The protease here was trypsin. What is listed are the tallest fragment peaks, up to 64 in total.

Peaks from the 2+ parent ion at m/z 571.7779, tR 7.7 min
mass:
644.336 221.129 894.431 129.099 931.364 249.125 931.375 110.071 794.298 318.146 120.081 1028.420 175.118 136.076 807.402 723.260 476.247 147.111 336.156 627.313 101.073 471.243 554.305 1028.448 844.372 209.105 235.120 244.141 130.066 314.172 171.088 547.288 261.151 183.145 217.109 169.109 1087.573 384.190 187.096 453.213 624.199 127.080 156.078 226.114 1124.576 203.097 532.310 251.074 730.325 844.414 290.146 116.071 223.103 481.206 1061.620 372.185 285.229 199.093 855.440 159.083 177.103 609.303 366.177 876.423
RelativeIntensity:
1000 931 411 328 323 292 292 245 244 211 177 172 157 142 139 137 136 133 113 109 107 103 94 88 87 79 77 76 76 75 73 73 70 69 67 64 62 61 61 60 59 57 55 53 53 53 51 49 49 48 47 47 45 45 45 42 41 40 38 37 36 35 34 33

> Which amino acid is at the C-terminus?
It is lysine (K).

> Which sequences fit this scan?
1. TFSYPASQNK (0.99)

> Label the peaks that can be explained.
imm(F) (120.081); imm(Y) (136.076); y1 (147.111); a2 (221.129); b2 (249.125); b3-H2O (318.146); b3 (336.156); y3-NH3 (372.185); internal-PASQ (384.190); y4 (476.247); b4-H2O (481.206); y5 (547.288); y6-NH3 (627.313); y6 (644.336); y7 (807.402); y8-H2O (876.423); y8 (894.431)

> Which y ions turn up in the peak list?
y1, y4, y5, y6, y7 and y8.

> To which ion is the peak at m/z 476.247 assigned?
The peak at m/z 476.247 belongs to y4, i.e. the last 4 residues (SQNK), charge 1+.

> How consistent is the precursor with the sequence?
Computed m/z 571.7775, giving +0.8 ppm error.

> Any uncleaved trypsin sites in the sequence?
The peptide contains none.